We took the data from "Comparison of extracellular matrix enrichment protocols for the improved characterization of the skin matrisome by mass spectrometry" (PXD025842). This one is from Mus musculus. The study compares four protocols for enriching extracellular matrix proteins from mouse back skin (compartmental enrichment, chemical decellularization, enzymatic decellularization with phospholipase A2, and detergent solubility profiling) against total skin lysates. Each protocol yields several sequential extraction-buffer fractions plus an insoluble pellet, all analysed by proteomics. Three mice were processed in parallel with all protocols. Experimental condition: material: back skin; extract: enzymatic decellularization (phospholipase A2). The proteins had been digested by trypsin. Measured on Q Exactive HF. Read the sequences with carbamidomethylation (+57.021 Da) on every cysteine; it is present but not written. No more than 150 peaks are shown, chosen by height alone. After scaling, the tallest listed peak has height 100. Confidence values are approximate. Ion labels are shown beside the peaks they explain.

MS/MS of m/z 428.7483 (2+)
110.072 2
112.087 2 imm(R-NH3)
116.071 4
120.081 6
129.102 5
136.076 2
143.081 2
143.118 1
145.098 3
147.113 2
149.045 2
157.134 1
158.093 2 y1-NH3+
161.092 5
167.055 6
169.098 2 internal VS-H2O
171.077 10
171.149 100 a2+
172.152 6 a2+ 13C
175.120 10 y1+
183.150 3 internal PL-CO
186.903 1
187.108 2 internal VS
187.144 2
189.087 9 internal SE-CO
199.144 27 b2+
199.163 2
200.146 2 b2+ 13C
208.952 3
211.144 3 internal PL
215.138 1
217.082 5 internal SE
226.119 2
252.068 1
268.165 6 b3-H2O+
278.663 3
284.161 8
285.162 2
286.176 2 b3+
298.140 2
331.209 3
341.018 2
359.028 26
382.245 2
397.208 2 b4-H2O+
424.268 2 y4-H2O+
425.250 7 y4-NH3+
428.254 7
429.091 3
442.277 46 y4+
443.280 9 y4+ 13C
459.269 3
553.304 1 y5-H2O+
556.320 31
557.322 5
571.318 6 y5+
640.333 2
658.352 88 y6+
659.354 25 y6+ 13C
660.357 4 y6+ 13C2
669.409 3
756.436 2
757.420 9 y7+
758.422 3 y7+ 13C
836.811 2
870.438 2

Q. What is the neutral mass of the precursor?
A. 855.482 Da, found by subtracting 1.00728 from the m/z and multiplying the difference by 2.

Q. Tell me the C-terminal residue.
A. Arginine, i.e. R.

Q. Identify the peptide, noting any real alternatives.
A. VVSEPLGR
P(correct): 0.99

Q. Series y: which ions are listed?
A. y1, y4, y5, y6 and y7.

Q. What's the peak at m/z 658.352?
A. m/z 658.352, ion y6+, the last 6 residues (SEPLGR), charge 1+.

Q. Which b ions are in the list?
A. b2 and b3.

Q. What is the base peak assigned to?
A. At m/z 171.149: a2+, corresponding to the first 2 residues (VV), charge 1+, minus CO.